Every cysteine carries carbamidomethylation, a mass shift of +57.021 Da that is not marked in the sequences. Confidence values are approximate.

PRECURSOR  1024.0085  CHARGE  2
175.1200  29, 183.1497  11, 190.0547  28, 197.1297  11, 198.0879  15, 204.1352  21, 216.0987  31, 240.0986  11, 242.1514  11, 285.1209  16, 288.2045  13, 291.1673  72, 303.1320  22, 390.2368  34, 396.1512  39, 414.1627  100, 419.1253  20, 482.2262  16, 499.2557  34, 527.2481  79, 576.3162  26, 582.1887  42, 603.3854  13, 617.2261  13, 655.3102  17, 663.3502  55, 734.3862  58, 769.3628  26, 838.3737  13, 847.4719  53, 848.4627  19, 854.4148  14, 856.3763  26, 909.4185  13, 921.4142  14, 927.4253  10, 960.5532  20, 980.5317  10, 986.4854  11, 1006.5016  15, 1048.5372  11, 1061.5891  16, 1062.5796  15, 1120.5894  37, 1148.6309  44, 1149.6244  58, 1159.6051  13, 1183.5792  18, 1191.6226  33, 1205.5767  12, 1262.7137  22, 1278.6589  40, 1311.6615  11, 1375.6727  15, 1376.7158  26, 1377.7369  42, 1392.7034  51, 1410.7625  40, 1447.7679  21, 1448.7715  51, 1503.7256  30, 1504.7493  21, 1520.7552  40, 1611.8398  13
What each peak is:
- 204.1352: y2 +GK
- 291.1673: y3 +S
- 390.2368: y4 +V
- 576.3162: y5 +W
- 663.3502: y6 +S
- 734.3862: y7 +A
- 847.4719: y8 +L
- 960.5532: y9 +I
- 1120.5894: y10 +C
- 1191.6226: y11 +A
- 1278.6589: y12 +S
- 1392.7034: y13 +N
- 1520.7552: y14 +Q
- 414.1627: b4
- 527.2481: b5 +I
- 655.3102: b6 +Q
- 856.3763: b8 +NS
- 927.4253: b9 +A
- 1375.6727: y13-NH3
- 1503.7256: y14-NH3
- 396.1512: b4-H2O
- 838.3737: b8-H2O
- 909.4185: b9-H2O
- 499.2557: a5
- 198.0879: internal SQ-H2O
- 216.0987: internal SQ
- 242.1514: internal QI
- 285.1209: internal SSQ-H2O
- 303.1320: internal SSQ
Candidate sequences:
- (-17.03)-QSSQIQNSACILASWVSGK (99%)
Mods: cyclisation to pyroglutamate on the N-terminus; Molecular formula: C87H139N25O30S; Calculated mass: 2045.9840 Da; Explained intensity: 57%

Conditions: Source organism: Homo sapiens. The study asks how tyrosine phosphorylation of RIPK1 regulates TNF-induced cell death and inflammation. For the proteomics part, Flag-tagged human RIPK1 was overexpressed in HEK293T cells and immunoprecipitated to identify associated proteins, including candidate kinases, by LC-MS/MS of excised gel bands. Recorded for this sample: strain: HEK293T; material: cells; genotype: overexpression of Flag-tagged human RIPK1; treatment: anti-Flag pull-down of Flag-RIPK1; extract: anti-Flag immunoprecipitate, in-gel tryptic digest. The sample was digested using trypsin. Acquisition: HCD on Orbitrap Fusion.